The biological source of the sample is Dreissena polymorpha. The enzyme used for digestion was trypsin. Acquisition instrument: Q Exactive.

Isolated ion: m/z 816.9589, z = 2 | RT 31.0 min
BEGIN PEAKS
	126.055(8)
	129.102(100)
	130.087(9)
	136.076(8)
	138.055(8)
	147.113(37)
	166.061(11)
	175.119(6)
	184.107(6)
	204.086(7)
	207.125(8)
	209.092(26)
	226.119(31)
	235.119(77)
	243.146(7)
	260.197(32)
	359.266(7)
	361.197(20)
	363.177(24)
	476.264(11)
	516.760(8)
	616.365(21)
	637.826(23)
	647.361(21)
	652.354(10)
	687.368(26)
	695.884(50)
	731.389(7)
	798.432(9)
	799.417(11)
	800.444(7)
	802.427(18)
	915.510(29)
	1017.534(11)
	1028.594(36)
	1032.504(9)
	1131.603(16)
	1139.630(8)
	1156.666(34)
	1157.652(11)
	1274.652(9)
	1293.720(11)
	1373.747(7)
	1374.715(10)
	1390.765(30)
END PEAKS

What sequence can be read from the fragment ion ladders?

The precursor m/z of 816.9589 at charge 2+ translates to a neutral mass of 1631.903 Da.

The y ladder begins at 19.018 (water plus a proton) and is read from the C-terminus:
y1 147.113: +128.095 = K
y2 260.197: +113.084 = L/I
y3 359.266: +99.069 = V
y5 616.365: +257.099 = possibly A + W, or C(+57.02) + P, or E + Q
y6 731.389: +115.024 = D
y7 802.427: +71.038 = A
y8 915.510: +113.083 = L/I
y9 1028.594: +113.084 = L/I
y10 1156.666: +128.072 = Q
y11 1293.720: +137.054 = H
y12 1390.765: +97.045 = P
The whole peptide (MH+) lies 242.15 above the last y ion, matching possibly E + L/I, or K + N

b ladder, starting at 1.007 for a proton, read from the N-terminus:
b2 243.146: +242.139 = possibly E + L/I, or K + N
b? 1017.534: +774.388 = an unresolved gap
b? 1274.652: +257.118 = possibly A + W, or E + K, or E + Q
Remaining mass between the last b ion and MH+ - H2O: 340.25 = an unresolved gap

Partial sequence: <gap 242.139>PHQLLAD<gap 257.118>VLK. Mass does not tell L from I, so L stands for either.

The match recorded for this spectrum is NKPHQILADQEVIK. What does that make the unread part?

The gap of 242.139 is NK, calculated 242.138.
The gap of 257.118 is QE, calculated 257.101.
Calculated mass 1631.900 Da; observed 1631.903 Da.

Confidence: 99%
Peak labels: 129.102 = y1-H2O, 130.087 = y1-NH3, 147.113 = y1, 207.125 = internal PH-CO, 226.119 = b2-NH3, 235.119 = internal PH, 243.146 = b2, 260.197 = y2, 359.266 = y3, 363.177 = internal PHQ, 476.264 = internal PHQI, 616.365 = y5, 637.826 = b11++, 647.361 = y11++, 687.368 = b12++, 695.884 = y12++, 731.389 = y6, 802.427 = y7, 915.510 = y8, 1017.534 = b9, 1028.594 = y9, 1139.630 = y10-NH3, 1156.666 = y10, 1274.652 = b11, 1293.720 = y11, 1373.747 = y12-NH3, 1390.765 = y12